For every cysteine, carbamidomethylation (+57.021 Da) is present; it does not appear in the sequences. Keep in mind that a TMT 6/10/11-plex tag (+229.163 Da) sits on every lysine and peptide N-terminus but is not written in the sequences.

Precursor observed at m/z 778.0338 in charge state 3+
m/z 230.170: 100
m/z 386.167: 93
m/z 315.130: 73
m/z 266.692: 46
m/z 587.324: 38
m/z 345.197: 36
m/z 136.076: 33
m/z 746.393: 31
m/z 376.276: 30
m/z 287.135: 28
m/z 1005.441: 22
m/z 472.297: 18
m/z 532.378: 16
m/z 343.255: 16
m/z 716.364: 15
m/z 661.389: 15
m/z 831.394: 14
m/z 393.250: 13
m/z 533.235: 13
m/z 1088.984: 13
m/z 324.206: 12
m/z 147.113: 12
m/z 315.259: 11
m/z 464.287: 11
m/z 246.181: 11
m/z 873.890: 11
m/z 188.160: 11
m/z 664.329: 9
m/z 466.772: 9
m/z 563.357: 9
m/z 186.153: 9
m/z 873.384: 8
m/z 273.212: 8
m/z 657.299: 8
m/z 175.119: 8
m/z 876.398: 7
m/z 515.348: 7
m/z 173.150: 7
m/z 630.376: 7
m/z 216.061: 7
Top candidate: unknown
Neutral mass: 2331.080 Da

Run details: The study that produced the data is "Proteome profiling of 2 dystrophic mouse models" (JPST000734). Biological source: Mus musculus. Sample details: strain: C57BL/6 background; material: tibialis anterior muscle; health: mixed: healthy and Duchenne muscular dystrophy models; time: 80 weeks of age; multiplexed genotypes: wild type, mdx, mdx52 (3 mice each); fraction: IEF fraction 09. Proteins were cut into peptides with trypsin. Acquisition details: instrument Q Exactive, fragmentation HCD.